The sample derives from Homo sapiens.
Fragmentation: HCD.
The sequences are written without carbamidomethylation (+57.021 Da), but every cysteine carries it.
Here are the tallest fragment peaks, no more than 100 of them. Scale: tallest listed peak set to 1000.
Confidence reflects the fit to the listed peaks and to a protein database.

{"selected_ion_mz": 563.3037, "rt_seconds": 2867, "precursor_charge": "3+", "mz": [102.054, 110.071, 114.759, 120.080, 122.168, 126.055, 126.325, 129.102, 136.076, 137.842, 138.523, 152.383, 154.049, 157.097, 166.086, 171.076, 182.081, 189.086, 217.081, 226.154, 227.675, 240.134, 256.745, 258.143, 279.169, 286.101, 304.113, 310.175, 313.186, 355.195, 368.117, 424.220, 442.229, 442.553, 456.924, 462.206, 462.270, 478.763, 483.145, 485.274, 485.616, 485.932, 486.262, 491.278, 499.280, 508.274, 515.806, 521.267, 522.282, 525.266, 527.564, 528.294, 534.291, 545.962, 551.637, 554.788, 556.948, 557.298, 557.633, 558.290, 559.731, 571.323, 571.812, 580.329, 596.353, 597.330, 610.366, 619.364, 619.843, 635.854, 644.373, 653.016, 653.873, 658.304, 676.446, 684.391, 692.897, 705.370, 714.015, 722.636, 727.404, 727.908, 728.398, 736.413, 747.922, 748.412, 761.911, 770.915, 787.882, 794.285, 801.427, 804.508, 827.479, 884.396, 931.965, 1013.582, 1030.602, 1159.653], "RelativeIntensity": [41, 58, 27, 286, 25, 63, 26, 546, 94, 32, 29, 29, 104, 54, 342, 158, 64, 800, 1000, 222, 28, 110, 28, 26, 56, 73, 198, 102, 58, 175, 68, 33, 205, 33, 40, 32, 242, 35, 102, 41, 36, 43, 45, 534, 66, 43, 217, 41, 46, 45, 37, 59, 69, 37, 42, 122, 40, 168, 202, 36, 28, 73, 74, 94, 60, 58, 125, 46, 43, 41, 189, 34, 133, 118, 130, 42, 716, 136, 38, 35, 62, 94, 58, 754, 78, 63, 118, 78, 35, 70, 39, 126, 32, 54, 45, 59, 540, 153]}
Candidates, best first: {"SESPKEPEQLRKLF": 0.99}
Modifications: none
Chemical formula: C75H122N20O24
Calculated monoisotopic mass: 1686.8941 Da
Error: -2.8 ppm
Bond coverage: 10 of 13
Neutral mass: 1686.889 Da
Stretches of unproven order: P7-E8, L10-K12
Identified fragments:
imm(E) 102.054
imm(F) 120.080
y1 166.086
a2 189.086
b2 217.081
internal PK 226.154
internal KE-18 240.134
internal KE 258.143
y2 279.169
b3-18 286.101
b3 304.113
internal SPK 313.186
internal PKE 355.195
internal ESPK 442.229
y11^3 462.270
y12^3 491.278
y8^2 515.806
y13^3 534.291
precursor-18^3 557.298
precursor-17^3 557.633
y9-18^2 571.323
y9-17^2 571.812
y9^2 580.329
y10-17^2 635.854
y10^2 644.373
b6 658.304
y5 676.446
y11-17^2 684.391
y11^2 692.897
b12^2 705.370
y12-18^2 727.404
y12-17^2 727.908
y12^2 736.413
b13^2 761.911
y6 804.508
b8 884.396
y8-17 1013.582
y8 1030.602
y9 1159.653